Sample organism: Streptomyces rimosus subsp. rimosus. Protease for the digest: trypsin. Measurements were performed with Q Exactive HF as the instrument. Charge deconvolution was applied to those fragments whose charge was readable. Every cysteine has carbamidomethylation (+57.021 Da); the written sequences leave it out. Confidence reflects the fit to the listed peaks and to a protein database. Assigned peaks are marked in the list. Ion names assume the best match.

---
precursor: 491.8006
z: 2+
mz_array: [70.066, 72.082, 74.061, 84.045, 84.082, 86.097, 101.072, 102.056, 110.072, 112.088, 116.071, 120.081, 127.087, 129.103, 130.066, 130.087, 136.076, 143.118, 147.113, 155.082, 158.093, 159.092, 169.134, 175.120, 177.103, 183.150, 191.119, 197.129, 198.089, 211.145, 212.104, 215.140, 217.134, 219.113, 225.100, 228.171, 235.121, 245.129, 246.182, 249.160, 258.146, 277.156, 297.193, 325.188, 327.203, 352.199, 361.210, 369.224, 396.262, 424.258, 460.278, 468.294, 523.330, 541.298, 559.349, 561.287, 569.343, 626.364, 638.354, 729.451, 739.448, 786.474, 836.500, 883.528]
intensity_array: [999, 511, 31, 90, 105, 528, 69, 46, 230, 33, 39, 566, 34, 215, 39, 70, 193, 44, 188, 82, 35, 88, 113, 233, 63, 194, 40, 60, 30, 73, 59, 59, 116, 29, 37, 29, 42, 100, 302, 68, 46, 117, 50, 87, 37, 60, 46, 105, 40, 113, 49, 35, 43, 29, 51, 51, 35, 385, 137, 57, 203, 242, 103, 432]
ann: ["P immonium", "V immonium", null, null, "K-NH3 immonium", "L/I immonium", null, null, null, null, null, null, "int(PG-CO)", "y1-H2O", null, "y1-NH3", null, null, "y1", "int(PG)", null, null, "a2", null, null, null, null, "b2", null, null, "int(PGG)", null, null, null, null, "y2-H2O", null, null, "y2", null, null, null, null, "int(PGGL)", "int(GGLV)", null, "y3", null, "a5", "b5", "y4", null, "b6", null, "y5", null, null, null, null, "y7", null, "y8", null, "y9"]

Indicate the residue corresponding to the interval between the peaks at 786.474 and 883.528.
gap=97.054; residue=proline (P); residue mass=97.053

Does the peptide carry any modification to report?
No reportable modification.

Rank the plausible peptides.
1. VPGGLVVDVK | 0.99

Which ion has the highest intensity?
For m/z 70.066, the assignment is P immonium: the immonium ion of proline.

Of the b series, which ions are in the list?
b2, b5 and b6.

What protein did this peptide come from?
Ribonuclease J (rnj, A0ABY3YXA4), residues 284 to 293.